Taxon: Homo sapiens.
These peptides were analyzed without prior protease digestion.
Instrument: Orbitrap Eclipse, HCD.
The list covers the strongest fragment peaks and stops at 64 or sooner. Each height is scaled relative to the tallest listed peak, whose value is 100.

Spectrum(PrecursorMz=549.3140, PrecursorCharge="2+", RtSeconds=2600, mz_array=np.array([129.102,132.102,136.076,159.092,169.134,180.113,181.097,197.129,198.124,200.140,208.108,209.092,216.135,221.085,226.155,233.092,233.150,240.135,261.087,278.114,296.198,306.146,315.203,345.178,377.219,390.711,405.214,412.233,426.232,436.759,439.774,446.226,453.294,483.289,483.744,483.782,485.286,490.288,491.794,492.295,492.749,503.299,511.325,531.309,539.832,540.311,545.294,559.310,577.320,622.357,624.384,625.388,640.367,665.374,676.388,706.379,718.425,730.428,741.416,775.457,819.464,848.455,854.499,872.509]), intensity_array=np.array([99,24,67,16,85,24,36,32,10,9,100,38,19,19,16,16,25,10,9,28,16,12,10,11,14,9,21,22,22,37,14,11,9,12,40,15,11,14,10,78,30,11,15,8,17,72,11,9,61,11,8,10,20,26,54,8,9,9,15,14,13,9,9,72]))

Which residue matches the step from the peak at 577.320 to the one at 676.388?
It works out to 99.068, which fits valine (V) (residue mass 99.068).

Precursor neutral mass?
In daltons, 1096.613, from (m/z − 1.00728) × 2.

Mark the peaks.
132.102 (y1), 233.150 (y2), 490.288 (y4), 577.320 (y5), 676.388 (y6), 775.457 (y7), 872.509 (y8), 436.759 (y8^2+), 485.286 (y9^2+), 559.310 (y5-18), 854.499 (y8-18), 208.108 (b2-18), 209.092 (b2-17), 306.146 (b3-17), 405.214 (b4-17), 503.299 (b5-18), 718.425 (b7-18), 848.455 (b8-17), 198.124 (a2), 540.311 (p-18^2+), 296.198 (PVV internal), 315.203 (VSK internal), 345.178 (SKE internal), 446.226 (SKET internal), 511.325 (PVVSK internal), 640.367 (PVVSKE internal)

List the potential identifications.
QPPVVSKETL 99%

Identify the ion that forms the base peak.
The ion at m/z 208.108 is b2-18, corresponding to the first 2 residues (QP), charge 1+ after loss of water.